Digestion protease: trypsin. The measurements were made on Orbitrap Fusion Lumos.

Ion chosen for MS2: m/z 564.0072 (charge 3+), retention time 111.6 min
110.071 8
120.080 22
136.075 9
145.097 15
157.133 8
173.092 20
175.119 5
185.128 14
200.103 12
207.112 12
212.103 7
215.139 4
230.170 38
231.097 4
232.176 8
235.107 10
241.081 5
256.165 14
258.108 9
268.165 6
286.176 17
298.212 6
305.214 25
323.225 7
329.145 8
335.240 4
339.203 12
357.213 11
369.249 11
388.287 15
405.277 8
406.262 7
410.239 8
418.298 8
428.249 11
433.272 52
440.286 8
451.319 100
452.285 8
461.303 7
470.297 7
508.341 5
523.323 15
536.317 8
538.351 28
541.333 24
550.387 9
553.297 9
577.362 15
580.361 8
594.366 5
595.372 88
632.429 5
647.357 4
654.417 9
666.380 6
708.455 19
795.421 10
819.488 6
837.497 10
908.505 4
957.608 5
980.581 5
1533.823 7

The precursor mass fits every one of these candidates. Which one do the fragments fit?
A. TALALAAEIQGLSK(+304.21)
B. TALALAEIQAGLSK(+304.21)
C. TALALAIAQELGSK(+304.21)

Chosen: C (TALALAIAQELGSK(+304.21)).

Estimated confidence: 0.99
Labelled peaks: 451.319 -> y_1, 538.351 -> y_2, 595.372 -> y_3, 708.455 -> y_4, 837.497 -> y_5, 173.092 -> b_2, 286.176 -> b_3, 357.213 -> b_4, 470.297 -> b_5, 541.333 -> b_6, 654.417 -> b_7, 577.362 -> y_3-H2O, 819.488 -> y_5-H2O, 268.165 -> b_3-H2O, 339.203 -> b_4-H2O, 452.285 -> b_5-H2O, 523.323 -> b_6-H2O, 145.097 -> a_2, 157.133 -> int(AL-CO), 185.128 -> int(AL), 200.103 -> int(AQ), 256.165 -> int(ALA), 258.108 -> int(QE), 298.212 -> int(LAL), 329.145 -> int(AQE), 369.249 -> int(ALAL), 305.214 -> cleaved tag